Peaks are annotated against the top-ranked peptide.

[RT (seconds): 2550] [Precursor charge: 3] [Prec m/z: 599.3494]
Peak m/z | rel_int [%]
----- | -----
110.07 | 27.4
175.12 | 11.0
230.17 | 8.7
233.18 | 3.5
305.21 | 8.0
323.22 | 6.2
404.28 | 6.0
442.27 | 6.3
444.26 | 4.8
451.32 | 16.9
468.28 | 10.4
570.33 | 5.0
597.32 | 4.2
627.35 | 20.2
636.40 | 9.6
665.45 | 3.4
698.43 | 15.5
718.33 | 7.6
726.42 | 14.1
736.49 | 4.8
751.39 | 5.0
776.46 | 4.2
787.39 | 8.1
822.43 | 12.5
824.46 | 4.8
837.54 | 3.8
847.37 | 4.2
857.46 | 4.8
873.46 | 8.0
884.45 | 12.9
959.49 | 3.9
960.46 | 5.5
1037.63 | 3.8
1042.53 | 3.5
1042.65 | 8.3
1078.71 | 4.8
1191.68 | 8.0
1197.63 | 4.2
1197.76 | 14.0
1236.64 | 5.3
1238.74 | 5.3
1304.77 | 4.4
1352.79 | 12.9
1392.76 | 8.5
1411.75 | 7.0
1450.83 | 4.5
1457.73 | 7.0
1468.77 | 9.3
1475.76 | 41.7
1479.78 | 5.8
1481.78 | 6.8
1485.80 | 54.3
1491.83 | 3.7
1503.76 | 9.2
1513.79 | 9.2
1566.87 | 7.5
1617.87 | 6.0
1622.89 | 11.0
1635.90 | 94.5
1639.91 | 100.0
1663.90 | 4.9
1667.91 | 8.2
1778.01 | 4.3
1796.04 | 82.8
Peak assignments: y1 (175.12); cleaved tag (305.21); b1 (404.28); y4 (444.26); y6 (718.33); y7 (847.37); y8 (960.46); b4 (1078.71); b5 (1238.74); b6 (1352.79); y9 (1392.76); precursor (1796.04)
Candidate sequences:
  [+304.2071]-VK[+304.2071]LEC[+57.0215]NPTAR (prob. 90%)
Mods: a TMTpro tag on the N-terminus, a TMTpro tag on K2 and carbamidomethylation on C5
Chemical formula: C65[13C]14H136N18[15N]4O22S
Calculated mass: 1795.0271 Da
Backbone bonds with an ion: 7 of 9
From protein: Rap1 GTPase-activating protein (Rap1gap, A0A8I5ZN32)
Residues: 143-152
Organism: Rattus norvegicus
Residues whose order the peaks leave open: P7-A9

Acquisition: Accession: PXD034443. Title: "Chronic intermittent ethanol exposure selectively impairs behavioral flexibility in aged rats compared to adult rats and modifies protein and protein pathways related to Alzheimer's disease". The sample material stems from Rattus norvegicus. Conditions of this sample: material: hippocampus; time: young adult (8 weeks old at start); tmt mix: ethanol gavage and water gavage rats; fraction: 12. Digestion was done with trypsin. The mass spectrometer was Q Exactive HF.